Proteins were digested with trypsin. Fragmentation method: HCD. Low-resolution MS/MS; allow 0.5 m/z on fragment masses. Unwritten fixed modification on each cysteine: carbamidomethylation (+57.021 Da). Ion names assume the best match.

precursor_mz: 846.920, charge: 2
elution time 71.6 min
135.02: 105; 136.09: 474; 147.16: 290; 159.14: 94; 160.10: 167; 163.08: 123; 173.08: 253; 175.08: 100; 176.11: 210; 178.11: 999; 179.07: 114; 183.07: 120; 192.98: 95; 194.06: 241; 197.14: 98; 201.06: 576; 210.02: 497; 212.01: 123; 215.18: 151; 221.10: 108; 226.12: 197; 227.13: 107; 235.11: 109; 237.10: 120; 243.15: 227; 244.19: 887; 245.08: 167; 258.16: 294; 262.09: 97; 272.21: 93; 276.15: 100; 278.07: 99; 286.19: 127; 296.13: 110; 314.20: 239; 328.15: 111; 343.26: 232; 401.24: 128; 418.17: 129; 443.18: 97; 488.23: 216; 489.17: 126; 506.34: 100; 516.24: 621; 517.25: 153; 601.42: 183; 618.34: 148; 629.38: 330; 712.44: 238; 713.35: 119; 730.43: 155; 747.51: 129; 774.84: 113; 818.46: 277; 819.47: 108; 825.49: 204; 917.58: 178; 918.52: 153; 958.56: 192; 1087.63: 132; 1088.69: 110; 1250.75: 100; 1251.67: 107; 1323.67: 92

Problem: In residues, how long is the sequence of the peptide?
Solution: 16 residues long.

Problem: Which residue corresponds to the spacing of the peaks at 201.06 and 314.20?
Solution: The separation is 113.14, consistent with leucine or isoleucine (L/I) at residue mass 113.08.

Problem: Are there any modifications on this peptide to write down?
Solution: Modifications to report: none.

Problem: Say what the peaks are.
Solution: 147.16 is y1 +K | 276.15 is y2 +E | 418.17 is y4 +AA | 618.34 is y6 +AE | 818.46 is y8 +AE | 917.58 is y9 +V | 516.24 is y10^2 +L | 1087.63 is y11 +G | 1250.75 is y12 +Y | 201.06 is b2 +AE | 314.20 is b3 +L | 443.18 is b4 +E | 258.16 is y2-H2O | 401.24 is y4-NH3 | 183.07 is b2-H2O | 296.13 is b3-H2O | 173.08 is a2 | 286.19 is a3 | 136.09 is imm Y | 819.47 is y8 13C | 1088.69 is y11 13C

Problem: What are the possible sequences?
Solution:
1. AELEYGLVAEAEAAEK (0.99)

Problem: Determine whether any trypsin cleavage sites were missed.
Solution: There are none.

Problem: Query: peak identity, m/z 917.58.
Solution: Peak at m/z 917.58, assigned y9: the last 9 residues (VAEAEAAEK), charge 1+.

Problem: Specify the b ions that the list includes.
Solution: b2, b3 and b4.